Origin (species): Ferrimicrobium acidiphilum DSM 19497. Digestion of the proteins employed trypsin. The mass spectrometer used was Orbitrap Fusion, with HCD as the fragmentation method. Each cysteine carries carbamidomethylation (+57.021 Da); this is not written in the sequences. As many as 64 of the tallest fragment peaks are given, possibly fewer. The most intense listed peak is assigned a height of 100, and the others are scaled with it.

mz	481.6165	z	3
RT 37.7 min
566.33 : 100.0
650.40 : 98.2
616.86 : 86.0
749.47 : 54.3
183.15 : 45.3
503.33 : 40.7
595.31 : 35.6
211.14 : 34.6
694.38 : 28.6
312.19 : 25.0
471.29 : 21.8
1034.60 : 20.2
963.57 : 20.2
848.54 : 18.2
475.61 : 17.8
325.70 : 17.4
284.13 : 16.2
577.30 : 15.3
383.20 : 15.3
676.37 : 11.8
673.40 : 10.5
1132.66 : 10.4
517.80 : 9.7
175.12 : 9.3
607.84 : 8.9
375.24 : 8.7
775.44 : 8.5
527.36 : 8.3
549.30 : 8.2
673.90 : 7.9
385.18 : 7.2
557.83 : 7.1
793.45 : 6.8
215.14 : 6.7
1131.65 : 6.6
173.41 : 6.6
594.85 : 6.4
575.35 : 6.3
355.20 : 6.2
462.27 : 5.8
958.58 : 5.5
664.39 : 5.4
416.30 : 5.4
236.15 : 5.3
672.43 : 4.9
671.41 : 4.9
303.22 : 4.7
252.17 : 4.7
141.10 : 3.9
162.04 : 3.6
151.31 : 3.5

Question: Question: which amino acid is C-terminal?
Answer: Residue: arginine (R).

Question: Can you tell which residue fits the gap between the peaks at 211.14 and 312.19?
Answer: That is a gap of 101.05, so it matches threonine (T) (residue mass 101.05).

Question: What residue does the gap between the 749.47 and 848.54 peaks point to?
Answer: Gap of 99.07 observed, consistent with residue mass 99.07 for valine (V).

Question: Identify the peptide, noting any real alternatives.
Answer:
* PLTPADVVFSLKR, confident, 99%

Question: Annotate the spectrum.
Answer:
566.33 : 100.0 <y10++>
650.40 : 98.2 <y5>
616.86 : 86.0 <y11++>
749.47 : 54.3 <y6>
183.15 : 45.3 <a2>
503.33 : 40.7 <y4>
595.31 : 35.6 <b6>
211.14 : 34.6 <b2>
694.38 : 28.6 <b7>
312.19 : 25.0 <b3>
471.29 : 21.8 <?>
1034.60 : 20.2 <y9>
963.57 : 20.2 <y8>
848.54 : 18.2 <y7>
475.61 : 17.8 <parent-H2O+++>
325.70 : 17.4 <y5++>
284.13 : 16.2 <int. PAD>
577.30 : 15.3 <b6-H2O>
383.20 : 15.3 <int. PADV>
676.37 : 11.8 <b7-H2O>
673.40 : 10.5 <y12++>
1132.66 : 10.4 <?>
517.80 : 9.7 <y9++>
175.12 : 9.3 <y1>
607.84 : 8.9 <y11-H2O++>
375.24 : 8.7 <y6++>
775.44 : 8.5 <b8-H2O>
527.36 : 8.3 <?>
549.30 : 8.2 <?>
673.90 : 7.9 <?>
385.18 : 7.2 <int. TPAD>
557.83 : 7.1 <?>
793.45 : 6.8 <b8>
215.14 : 6.7 <int. LT>
1131.65 : 6.6 <y10>
173.41 : 6.6 <?>
594.85 : 6.4 <?>
575.35 : 6.3 <?>
355.20 : 6.2 <?>
462.27 : 5.8 <b5-H2O>
958.58 : 5.5 <?>
664.39 : 5.4 <y12-H2O++>
416.30 : 5.4 <y3>
236.15 : 5.3 <?>
672.43 : 4.9 <?>
671.41 : 4.9 <?>
303.22 : 4.7 <y2>
252.17 : 4.7 <y4++>
141.10 : 3.9 <?>
162.04 : 3.6 <?>
151.31 : 3.5 <?>